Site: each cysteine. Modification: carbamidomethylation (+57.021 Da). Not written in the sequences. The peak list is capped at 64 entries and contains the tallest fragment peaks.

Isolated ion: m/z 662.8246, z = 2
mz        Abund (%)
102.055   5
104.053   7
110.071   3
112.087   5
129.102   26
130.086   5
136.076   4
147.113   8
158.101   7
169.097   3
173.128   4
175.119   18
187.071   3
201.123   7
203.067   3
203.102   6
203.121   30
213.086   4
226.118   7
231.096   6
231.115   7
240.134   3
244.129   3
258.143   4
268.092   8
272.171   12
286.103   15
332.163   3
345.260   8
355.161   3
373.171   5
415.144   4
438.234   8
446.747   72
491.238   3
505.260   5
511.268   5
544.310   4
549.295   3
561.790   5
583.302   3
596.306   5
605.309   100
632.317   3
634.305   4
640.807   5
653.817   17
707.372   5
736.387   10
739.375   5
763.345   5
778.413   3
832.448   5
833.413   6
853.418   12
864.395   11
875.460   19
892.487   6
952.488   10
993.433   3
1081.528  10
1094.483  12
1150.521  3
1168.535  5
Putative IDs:
1. DKEVNSQVYSR, good
Mods: none; Calculated monoisotopic mass: 1323.6419 Da; Precursor error: -5.5 ppm; Share of listed intensity explained: 35%; Bonds covered: 6 of 10; Source protein: Probable phospholipid-transporting ATPase IIA (ATP9A, O75110); Location: 131-141; Measured neutral mass: 1323.635 Da
Assignments:
mz,ion
102.055,immonium E
112.087,immonium R-NH3
136.076,immonium Y
175.119,y1
226.118,b2-H2O
244.129,b2
355.161,b3-H2O
373.171,b3
596.306,y10-H2O^2
605.309,y10^2
653.817,prec-H2O^2
739.375,y6
853.418,y7
952.488,y8
1081.528,y9
1150.521,b10

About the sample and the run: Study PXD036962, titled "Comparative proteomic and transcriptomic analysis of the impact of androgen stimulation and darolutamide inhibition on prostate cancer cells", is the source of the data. The sample originates from Homo sapiens. Conditions of this sample: strain: VCaP; material: prostate cancer cell line. Digested with trypsin. The peptide ions were fragmented by HCD; the mass spectrometer was Q Exactive Plus.